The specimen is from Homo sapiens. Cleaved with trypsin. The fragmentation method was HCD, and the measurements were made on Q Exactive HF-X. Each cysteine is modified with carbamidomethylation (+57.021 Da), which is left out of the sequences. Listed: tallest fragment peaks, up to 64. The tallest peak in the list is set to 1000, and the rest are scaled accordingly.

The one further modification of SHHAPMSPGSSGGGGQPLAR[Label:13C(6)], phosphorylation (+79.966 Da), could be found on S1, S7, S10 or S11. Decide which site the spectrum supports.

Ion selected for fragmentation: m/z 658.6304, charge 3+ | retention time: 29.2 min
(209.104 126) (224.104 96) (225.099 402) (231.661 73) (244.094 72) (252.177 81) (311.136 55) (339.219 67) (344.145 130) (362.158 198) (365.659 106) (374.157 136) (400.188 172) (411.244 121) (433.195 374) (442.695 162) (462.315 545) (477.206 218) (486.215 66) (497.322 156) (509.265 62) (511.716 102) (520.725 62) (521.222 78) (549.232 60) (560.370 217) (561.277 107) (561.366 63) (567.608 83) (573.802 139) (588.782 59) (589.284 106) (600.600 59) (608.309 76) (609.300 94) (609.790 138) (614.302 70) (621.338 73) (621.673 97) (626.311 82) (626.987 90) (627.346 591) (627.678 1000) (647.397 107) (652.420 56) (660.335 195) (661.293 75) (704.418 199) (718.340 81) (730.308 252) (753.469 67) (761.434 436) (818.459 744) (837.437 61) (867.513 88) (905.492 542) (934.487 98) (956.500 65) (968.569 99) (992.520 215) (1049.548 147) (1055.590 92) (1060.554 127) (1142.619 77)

Judged by y13^2 at 573.802, y11 at 992.520 and y12 at 1049.548, the fit is to S7 and not to S10. Looking at y10 at 905.492, y11 at 992.520 and y12 at 1049.548, the match is with S7, not with S11. On the basis of b2 at 225.099, b3 at 362.158 and b4 at 433.195, the site that fits is S7, not S1. SHHAPMS[Phospho]PGSSGGGGQPLAR[Label:13C(6)], modified at S7.

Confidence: 0.99
Interpreted peaks:
y2 252.177
y4 462.315
y4^2 231.661
y6 647.397
y7 704.418
y8 761.434
y9 818.459
y10 905.492
y11 992.520
y12 1049.548
y13^2 573.802
b2 225.099
b3 362.158
b4 433.195
b6 661.293
y14-H3PO4^2 608.309
b3-H2O 344.145
b7-H3PO4 730.308
b7-H3PO4^2 365.659
b9-H3PO4^2 442.695
b10-H3PO4^2 486.215
internal HA 209.104